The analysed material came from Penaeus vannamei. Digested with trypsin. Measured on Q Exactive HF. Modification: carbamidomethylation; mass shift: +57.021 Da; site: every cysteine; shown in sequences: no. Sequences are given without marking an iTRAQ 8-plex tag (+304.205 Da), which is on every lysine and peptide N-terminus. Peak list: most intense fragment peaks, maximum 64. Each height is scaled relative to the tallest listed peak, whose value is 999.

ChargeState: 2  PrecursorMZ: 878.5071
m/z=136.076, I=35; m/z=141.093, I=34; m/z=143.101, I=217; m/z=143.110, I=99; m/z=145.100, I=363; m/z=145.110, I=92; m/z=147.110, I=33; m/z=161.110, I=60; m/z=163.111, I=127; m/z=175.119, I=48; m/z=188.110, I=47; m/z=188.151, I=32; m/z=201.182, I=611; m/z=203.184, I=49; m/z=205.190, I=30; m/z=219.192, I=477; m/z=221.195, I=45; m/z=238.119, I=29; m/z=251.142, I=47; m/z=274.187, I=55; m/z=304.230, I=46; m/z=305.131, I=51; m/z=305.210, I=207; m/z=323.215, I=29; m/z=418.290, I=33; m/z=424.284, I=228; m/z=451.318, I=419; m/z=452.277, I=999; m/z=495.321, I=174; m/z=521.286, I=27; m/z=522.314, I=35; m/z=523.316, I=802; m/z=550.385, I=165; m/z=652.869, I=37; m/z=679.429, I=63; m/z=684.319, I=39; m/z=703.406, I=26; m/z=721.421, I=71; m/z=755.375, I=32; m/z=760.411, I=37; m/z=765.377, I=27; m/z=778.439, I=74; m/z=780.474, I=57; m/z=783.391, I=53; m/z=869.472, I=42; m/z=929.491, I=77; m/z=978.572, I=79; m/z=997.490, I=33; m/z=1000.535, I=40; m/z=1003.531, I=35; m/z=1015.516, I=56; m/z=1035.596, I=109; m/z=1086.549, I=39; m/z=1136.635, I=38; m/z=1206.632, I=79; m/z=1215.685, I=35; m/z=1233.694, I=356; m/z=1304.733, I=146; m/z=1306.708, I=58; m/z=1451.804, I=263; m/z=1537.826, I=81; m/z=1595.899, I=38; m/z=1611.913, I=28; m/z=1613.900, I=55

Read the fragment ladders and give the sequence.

The precursor at m/z 878.5071, charge 2+, has a neutral mass of 1755.000 Da.

y-ion series, C-terminus onward, starting at 19.018 (water plus a proton):
y1 451.318: +432.300 = K(+304.21)
y2 550.385: +99.067 = V
y3 679.429: +129.044 = E
y4 780.474: +101.045 = T
y6 978.572: +198.098 = a mass that would fit P + T
y7 1035.596: +57.024 = G
y8 1136.635: +101.039 = T
y9 1233.694: +97.059 = P
y10 1304.733: +71.039 = A
Step from the final y ion to the whole peptide (MH+): 451.27 = F with the terminal +304.21

b series, read from the N-terminus, beginning at a proton (1.007):
b1 452.277: +451.270 = F with the terminal +304.21
b2 523.316: +71.039 = A
b4 721.421: +198.105 = a mass that would fit P + T
b5 778.439: +57.018 = G
b? 1206.632: +428.193 = a gap (residues unknown)
End of the b ladder to MH+ - H2O: 531.36 = a mass that would fit K(+304.21) + V

Sequence with mass gaps: FAPTG[gap 198.098]TEVK.

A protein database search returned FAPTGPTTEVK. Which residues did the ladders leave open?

- PT: calculated 198.100, observed 198.098
Peptide mass: 1755.003 Da (calculated).

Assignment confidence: 99%
Interpreted peaks: 305.210: whole tag; 424.284: a1; 451.318: y1; 452.277: b1; 495.321: a2; 523.316: b2; 550.385: y2; 652.869: y10++; 679.429: y3; 703.406: b4-H2O; 721.421: b4; 778.439: b5; 780.474: y4; 978.572: y6; 1035.596: y7; 1136.635: y8; 1206.632: b9; 1215.685: y9-H2O; 1233.694: y9; 1304.733: y10